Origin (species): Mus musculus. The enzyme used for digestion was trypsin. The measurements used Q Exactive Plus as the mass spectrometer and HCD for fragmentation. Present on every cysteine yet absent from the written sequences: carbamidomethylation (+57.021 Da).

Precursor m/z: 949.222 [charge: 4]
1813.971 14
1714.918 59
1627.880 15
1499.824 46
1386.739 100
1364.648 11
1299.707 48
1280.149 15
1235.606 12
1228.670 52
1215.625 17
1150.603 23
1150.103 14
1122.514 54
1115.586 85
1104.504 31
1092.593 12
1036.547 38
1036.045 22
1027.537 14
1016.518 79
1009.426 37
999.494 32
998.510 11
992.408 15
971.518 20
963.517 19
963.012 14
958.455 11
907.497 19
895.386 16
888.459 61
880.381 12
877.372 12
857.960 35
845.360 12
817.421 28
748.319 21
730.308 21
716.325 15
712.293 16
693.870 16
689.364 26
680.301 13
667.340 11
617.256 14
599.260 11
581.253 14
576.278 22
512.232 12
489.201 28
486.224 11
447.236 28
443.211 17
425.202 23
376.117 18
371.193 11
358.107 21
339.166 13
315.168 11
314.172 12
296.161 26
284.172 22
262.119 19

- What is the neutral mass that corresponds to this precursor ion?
  3792.859 Da, found by subtracting 1.00728 from the m/z and multiplying the difference by 4.

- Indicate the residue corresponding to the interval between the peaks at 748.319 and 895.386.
  The two peaks differ by 147.067; this matches phenylalanine (F), residue mass 147.068.

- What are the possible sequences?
  EIAESSMFNLLEMDIEQVSQLSALVQAQLEYHK
Confidence: high
Lower-ranked matches: -

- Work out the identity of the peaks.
  - 284.172: y2+
- 447.236: y3+
- 576.278: y4+
- 689.364: y5+
- 817.421: y6+
- 888.459: y7+
- 1016.518: y8+
- 1115.586: y9+
- 1228.670: y10+
- 1299.707: y11+
- 1386.739: y12+
- 693.870: y12++
- 1499.824: y13+
- 1627.880: y14+
- 1714.918: y15+
- 857.960: y15++
- 1813.971: y16+
- 907.497: y16++
- 971.518: y17++
- 1036.045: y18++
- 1092.593: y19++
- 1150.103: y20++
- 1215.625: y21++
- 1280.149: y22++
- 314.172: b3+
- 443.211: b4+
- 748.319: b7+
- 895.386: b8+
- 1009.426: b9+
- 1122.514: b10+
- 1235.606: b11+
- 1364.648: b12+
- 998.510: y8-H2O+
- 999.494: y8-NH3+
- 963.012: y17-NH3++
- 1027.537: y18-NH3++
- 296.161: b3-H2O+
- 425.202: b4-H2O+
- 512.232: b5-H2O+
- 730.308: b7-H2O+
- 877.372: b8-H2O+
- 992.408: b9-NH3+
- 1104.504: b10-H2O+
- 262.119: internal FN
- 315.168: internal QVS
- 358.107: internal EMD-H2O
- 371.193: internal IEQ
- 376.117: internal EMD
- 486.224: internal DIEQ
- 489.201: internal LEMD
- 963.517: y17-NH3++ iso1
- 1036.547: y18++ iso1
- 1150.603: y20++ iso1

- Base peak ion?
  m/z 1386.739 is due to y12+, that is, the last 12 residues (SALVQAQLEYHK), charge 1+.

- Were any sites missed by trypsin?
  The peptide contains none.